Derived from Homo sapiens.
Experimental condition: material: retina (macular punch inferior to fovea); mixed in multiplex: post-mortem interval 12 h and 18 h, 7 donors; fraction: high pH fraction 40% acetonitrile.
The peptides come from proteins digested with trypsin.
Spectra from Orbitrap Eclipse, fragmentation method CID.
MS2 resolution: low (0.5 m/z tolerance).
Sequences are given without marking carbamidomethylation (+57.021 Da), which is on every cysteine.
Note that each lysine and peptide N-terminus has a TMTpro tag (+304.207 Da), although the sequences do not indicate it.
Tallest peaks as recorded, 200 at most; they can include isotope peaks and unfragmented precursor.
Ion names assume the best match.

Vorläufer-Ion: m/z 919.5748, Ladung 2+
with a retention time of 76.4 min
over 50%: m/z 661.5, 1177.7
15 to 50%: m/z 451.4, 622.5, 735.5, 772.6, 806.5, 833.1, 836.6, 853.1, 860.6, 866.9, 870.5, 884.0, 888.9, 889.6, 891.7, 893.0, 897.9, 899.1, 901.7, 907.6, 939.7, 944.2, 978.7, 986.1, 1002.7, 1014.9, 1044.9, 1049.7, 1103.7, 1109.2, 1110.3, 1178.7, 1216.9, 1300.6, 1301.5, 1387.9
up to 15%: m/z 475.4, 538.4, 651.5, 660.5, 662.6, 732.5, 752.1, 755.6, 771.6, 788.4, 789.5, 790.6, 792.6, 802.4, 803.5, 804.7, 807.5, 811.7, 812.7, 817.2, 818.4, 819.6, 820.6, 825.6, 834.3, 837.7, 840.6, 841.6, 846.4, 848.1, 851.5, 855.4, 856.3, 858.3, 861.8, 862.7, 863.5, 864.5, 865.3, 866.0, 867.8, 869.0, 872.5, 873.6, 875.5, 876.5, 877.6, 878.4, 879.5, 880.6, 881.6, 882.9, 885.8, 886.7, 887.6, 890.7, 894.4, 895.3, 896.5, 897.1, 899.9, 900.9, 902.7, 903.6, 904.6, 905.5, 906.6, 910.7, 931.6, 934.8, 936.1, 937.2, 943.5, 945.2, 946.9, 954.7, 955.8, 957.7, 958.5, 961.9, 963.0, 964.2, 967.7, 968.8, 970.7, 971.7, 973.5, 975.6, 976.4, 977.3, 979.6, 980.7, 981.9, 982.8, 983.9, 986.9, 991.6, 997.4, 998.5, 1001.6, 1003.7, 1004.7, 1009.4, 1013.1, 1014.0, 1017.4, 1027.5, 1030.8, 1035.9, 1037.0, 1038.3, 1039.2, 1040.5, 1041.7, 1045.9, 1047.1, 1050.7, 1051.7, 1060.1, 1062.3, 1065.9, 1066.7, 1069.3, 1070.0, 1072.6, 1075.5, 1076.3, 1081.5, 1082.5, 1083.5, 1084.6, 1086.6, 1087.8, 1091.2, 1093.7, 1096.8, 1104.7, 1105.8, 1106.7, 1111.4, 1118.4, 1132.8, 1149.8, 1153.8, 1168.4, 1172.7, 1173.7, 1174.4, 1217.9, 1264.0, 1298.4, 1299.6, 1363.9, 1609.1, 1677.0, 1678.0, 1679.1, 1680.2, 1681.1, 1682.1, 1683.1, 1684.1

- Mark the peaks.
  451.4 y1 +K, 661.5 y3 +PL, 789.5 y4 +Q, 860.6 y5 +A, 931.6 y6 +A, 1002.7 y7 +A, 1103.7 y8 +T, 1216.9 y9 +L, 1363.9 y10 +F, 475.4 b2 +GL, 622.5 b3 +F, 735.5 b4 +L, 836.6 b5 +T, 907.6 b6 +A, 978.7 b7 +A, 1049.7 b8 +A, 1177.7 b9 +Q, 1387.9 b11 +PL, 771.6 y4-18, 772.6 y4-17, 889.6 b6-18, 662.6 y3+i, 790.6 y4+i, 837.7 b5+i, 890.7 b6-18+i, 979.6 b7+i, 1003.7 y7+i, 1050.7 b8+i, 1104.7 y8+i, 1178.7 b9+i, 1217.9 y9+i

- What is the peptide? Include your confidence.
  1. GLFLTAAAQPLK (near certain, 99%)

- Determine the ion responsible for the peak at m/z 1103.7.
  The peak at m/z 1103.7 belongs to y8, i.e. the last 8 residues (TAAAQPLK), charge 1+.

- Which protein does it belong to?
  Triokinase/FMN cyclase (TKFC, Q3LXA3), residues 452 to 463.

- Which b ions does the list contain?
  b2, b3, b4, b5, b6, b7, b8, b9 and b11.

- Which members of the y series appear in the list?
  y1, y3, y4, y5, y6, y7, y8, y9 and y10.